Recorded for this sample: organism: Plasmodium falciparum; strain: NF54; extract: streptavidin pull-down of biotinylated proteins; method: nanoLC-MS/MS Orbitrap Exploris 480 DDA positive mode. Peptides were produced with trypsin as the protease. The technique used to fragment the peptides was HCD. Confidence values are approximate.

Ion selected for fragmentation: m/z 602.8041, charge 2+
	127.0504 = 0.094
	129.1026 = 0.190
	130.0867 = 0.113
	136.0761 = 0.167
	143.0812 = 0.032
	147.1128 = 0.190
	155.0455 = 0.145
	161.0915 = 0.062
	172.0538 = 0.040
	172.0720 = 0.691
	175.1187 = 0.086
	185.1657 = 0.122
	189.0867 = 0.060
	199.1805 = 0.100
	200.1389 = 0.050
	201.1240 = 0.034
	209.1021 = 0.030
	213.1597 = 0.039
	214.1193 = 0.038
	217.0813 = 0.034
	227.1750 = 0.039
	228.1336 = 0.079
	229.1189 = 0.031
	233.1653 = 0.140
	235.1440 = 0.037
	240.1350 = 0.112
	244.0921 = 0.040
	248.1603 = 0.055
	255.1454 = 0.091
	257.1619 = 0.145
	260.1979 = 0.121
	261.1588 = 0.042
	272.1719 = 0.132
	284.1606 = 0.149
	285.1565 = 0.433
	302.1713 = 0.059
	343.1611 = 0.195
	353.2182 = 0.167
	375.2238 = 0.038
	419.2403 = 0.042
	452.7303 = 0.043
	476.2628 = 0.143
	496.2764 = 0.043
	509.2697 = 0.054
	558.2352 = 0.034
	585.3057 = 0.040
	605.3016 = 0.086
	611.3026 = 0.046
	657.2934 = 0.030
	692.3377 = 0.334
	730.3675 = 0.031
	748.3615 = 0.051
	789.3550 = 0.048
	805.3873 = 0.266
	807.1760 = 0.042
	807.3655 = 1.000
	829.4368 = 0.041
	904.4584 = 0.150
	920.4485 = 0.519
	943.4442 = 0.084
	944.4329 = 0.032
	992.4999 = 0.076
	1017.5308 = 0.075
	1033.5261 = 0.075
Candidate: GNLIDSEGFPR (99%)
Modified residues: none
Molecular formula: C52H81N15O18
Calculated mass: 1203.5884 Da
Explained intensity: 56%
Bonds covered: 9 of 10
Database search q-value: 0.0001
Residues whose order the peaks leave open: G1-N2
Interpreted peaks:
b2-NH3 155.0455
b2 172.0720
y1 175.1187
SE-CO internal 189.0867
LI-CO internal 199.1805
NL-CO internal 200.1389
ID-CO internal 201.1240
SE internal 217.0813
LI internal 227.1750
NL internal 228.1336
ID internal 229.1189
y2-NH3 255.1454
a3 257.1619
y2 272.1719
b3 285.1565
y3 419.2403
y4 476.2628
y5 605.3016
y6 692.3377
y7-H2O 789.3550
y7 807.3655
y8 920.4485
y9 1033.5261